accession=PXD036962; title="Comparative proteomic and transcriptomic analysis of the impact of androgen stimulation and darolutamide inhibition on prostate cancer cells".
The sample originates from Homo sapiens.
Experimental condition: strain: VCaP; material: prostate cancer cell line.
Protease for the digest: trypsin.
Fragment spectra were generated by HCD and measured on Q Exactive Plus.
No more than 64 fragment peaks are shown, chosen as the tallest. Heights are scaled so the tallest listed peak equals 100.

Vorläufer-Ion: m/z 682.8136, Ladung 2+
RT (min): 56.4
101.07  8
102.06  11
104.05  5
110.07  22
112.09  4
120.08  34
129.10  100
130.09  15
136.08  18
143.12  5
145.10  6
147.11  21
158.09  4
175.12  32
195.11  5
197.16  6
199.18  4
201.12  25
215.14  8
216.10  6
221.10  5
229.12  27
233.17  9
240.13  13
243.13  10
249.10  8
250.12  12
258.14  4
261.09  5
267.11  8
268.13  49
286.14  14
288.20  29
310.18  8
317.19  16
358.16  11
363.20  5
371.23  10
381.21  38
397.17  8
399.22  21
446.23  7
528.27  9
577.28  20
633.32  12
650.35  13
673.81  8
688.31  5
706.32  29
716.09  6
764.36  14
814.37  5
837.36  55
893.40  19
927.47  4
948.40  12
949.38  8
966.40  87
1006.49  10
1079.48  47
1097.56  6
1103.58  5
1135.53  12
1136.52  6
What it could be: {"(+27.99)-EKLEMEMEAAR": "high, 85%", "EK(+27.99)LEMEMEAAR": "very low, 5%"}
The doubt is over which residue is modified.
Mods: formylation on the N-terminus
Molecular formula: C55H93N15O21S2
Explained intensity: 50%
Bond coverage: 8 of 10
From protein: Non-POU domain-containing octamer-binding protein (NONO, Q15233)
Protein positions: 294-304
Order not shown by the fragments: E1-K2
Peak identities under the best match: 175.12 = y1, 317.19 = y3, 446.23 = y4, 577.28 = y5, 706.32 = y6, 837.36 = y7, 966.40 = y8, 1079.48 = y9, 286.14 = b2, 399.22 = b3, 528.27 = b4, 158.09 = y1-NH3, 688.31 = y6-H2O, 948.40 = y8-H2O, 949.38 = y8-NH3, 268.13 = b2-H2O, 381.21 = b3-H2O, 258.14 = a2, 371.23 = a3, 673.81 = p-H2O++, 215.14 = int. LE-CO, 243.13 = int. LE, 261.09 = int. EM, 102.06 = immonium E, 104.05 = immonium M, 112.09 = immonium R-NH3